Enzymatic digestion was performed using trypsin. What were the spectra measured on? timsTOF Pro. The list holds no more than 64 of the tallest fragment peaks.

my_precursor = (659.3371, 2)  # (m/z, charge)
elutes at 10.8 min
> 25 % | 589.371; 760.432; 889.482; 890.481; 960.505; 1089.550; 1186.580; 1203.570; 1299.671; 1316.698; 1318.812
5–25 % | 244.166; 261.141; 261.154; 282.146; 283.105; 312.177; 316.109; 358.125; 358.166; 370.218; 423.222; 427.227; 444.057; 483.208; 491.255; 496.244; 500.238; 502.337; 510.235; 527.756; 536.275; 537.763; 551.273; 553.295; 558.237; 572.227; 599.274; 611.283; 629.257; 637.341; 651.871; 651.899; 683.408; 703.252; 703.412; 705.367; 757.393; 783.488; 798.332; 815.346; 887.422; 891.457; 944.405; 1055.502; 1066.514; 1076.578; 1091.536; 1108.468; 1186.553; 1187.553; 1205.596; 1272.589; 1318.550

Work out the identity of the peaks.
261.154	y3 +GGK
502.337	y5 +LK
589.371	y6 +S
703.412	y7 +N
760.432	y8 +G
889.482	y9 +E
960.505	y10 +A
1089.550	y11 +E
358.166	b3 +LDE
558.237	b5 +AE
536.275	y11-H2O(2+)
1186.580	y12-H2O
1187.553	y12-NH3
798.332	b8-H2O
890.481	y9 isotope

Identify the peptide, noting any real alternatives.
LDEAEGNSLKGGK
Confidence: 0.99

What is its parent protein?
Myosin heavy chain (EDS130_LOCUS12759, A0A814DMT6, Adineta ricciae), residues 1940 to 1952 (not unique: other genes encoding it, 17).

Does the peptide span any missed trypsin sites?
No cut occurred after K10, so the count is 1.